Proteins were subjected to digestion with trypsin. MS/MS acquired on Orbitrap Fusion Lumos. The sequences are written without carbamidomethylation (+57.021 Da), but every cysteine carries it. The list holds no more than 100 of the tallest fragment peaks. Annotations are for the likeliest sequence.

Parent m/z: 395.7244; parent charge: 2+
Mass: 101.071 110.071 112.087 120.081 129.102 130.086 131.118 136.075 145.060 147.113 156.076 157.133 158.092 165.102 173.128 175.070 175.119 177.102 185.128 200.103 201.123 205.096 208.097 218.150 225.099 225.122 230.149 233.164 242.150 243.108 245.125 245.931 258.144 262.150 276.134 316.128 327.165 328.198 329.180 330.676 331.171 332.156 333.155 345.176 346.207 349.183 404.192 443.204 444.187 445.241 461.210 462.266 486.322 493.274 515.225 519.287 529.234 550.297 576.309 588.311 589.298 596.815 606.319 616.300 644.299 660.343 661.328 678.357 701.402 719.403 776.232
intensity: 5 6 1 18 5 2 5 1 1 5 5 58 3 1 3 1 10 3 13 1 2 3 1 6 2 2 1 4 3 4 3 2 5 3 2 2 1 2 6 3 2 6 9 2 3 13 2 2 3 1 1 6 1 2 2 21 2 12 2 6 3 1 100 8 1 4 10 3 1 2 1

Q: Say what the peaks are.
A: 112.087 = immonium R-NH3, 145.060 = int. SG, 157.133 = a2, 158.092 = y1-NH3, 173.128 = int. LS-CO, 175.070 = int. SS, 175.119 = y1, 185.128 = b2, 201.123 = int. LS, 245.125 = y2-NH3, 258.144 = int. LSG, 262.150 = y2, 329.180 = b4, 331.171 = y3-H2O, 332.156 = y3-NH3, 345.176 = int. SGLS, 349.183 = y3, 445.241 = y4-NH3, 462.266 = y4, 519.287 = y5, 588.311 = y6-H2O, 589.298 = y6-NH3, 606.319 = y6, 719.403 = y7

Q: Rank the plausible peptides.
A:
#1 ALSGLSSR	0.99